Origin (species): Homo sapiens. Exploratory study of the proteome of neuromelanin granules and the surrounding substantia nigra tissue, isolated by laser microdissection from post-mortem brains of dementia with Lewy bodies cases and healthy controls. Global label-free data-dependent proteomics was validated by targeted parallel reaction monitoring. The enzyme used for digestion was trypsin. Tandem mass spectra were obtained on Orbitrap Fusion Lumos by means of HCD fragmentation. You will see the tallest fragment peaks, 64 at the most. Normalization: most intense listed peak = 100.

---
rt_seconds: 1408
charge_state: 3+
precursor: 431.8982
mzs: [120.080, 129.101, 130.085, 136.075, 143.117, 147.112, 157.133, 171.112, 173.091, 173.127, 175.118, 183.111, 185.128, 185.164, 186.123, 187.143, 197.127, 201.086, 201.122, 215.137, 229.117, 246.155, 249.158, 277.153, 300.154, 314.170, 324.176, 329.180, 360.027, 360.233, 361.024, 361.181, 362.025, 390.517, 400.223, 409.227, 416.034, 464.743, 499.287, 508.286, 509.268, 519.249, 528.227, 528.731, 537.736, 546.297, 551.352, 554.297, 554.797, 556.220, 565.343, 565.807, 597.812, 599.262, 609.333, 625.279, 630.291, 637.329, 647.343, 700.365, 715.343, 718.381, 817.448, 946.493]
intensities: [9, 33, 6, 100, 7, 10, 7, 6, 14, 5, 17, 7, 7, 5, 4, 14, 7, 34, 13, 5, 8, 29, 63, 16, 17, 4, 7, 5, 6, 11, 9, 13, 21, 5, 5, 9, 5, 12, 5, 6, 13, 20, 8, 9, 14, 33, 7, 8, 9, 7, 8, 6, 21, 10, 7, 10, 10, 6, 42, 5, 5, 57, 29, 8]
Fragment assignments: imm Y 136.08, a2 249.16, y6 718.38, b6 647.34, int. AE 201.09, y4 546.30, y7 817.45, y1 175.12, int. AEV 300.15, b2 277.15, int. AT 173.09, int. EV-CO 201.12, y9++ 509.27, y8-H2O++ 464.74, y2 360.23, y7++ 409.23, y8 946.49, int. EV 229.12, int. LA-CO 157.13, int. LA 185.13, int. VA-CO 143.12, y5++ 324.18, int. VA 171.11, y10++ 565.81, y6-H2O 700.37, int. VATG 329.18, y7-H2O++ 400.22, int. LAE 314.17
Leading candidate: YLAEVATGEK(+57.02)R
Certainty: 85%
Other candidates: another sequence or form 15%
Intensity explained: 60%; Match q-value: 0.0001; Protein match: 14-3-3 protein gamma (YWHAG, P61981); Location: 133-143; Protein's organism: Homo sapiens; Neutral mass: 1292.673 Da